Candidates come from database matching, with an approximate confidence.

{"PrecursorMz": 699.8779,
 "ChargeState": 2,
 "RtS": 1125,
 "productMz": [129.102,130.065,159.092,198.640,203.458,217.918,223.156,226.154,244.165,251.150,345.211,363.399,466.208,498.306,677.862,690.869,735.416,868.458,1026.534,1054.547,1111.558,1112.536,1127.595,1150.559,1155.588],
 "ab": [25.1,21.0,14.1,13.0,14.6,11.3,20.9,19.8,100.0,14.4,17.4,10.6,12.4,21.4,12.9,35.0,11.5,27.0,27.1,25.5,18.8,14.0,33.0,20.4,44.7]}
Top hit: IRLDANQGWTPK
Posterior probability: 90%
Modifications: none
Formula: C62H99N19O18
Monoisotopic mass: 1397.7415 Da
From protein: Dipeptide epimerase (CPZ25_008125, A0A4P9C774)
Protein positions: 186-197
Peak labels:
ion	m/z
y2	244.165
b10	1155.588
parent-H2O++	690.869
a10	1127.595
b8	868.458
b9	1054.547
y1-H2O	129.102
b4	498.306
y2-H2O	226.154
y10-H2O	1111.558
y3	345.211
Imm-W	159.092
y10-NH3	1112.536

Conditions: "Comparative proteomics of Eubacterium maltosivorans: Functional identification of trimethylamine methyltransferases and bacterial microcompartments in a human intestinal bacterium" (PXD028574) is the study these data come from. The sample was prepared from Eubacterium maltosivorans. Sample conditions: material: cells; medium: basal medium with 2.5 g/L peptone and 2.5 g/L yeast extract; treatment: carnitine; dose: 20 mM; time: late exponential phase. Digestion of the proteins employed trypsin. The measurements used Orbitrap Exploris 480 as the mass spectrometer and HCD for fragmentation.